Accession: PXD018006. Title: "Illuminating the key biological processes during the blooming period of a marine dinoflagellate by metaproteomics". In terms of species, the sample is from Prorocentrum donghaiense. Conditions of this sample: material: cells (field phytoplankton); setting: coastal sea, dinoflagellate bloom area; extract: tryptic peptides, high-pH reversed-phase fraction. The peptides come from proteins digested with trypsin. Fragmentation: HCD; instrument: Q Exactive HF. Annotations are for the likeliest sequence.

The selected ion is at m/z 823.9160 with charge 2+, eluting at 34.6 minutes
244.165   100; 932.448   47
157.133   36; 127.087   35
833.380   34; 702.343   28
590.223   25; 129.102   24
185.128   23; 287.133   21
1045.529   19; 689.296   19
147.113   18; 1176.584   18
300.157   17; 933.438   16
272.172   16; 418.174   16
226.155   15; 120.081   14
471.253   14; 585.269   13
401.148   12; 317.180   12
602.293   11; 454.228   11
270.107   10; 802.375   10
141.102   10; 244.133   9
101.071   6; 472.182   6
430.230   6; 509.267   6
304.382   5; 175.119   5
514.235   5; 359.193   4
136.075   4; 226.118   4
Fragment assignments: 147.113 = y1, 244.165 = y2, 359.193 = y3, 430.230 = y4, 833.380 = y8, 932.448 = y9, 1045.529 = y10, 1176.584 = y11, 185.128 = b2, 300.157 = b3, 471.253 = b4, 602.293 = b5, 702.343 = b13++, 129.102 = y1-H2O, 226.155 = y2-H2O, 454.228 = b4-NH3, 585.269 = b5-NH3, 157.133 = a2, 287.133 = int(DK(carb)), 418.174 = int(DK(carb)M), 101.071 = imm(Q)
Peptide call: AIDK(carb)MIVM(ox)GAQADPK
Confidence: 90%
Formula: C69H119N19O23S2
Monoisotopic mass: 1645.8168 Da
Mass error: +0.4 ppm
Intensity explained: 68%
Backbone bonds with an ion: 10 of 14
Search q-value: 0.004
Observed mass: 1645.817 Da
Stretches of unproven order: A1-I2, M8-Q11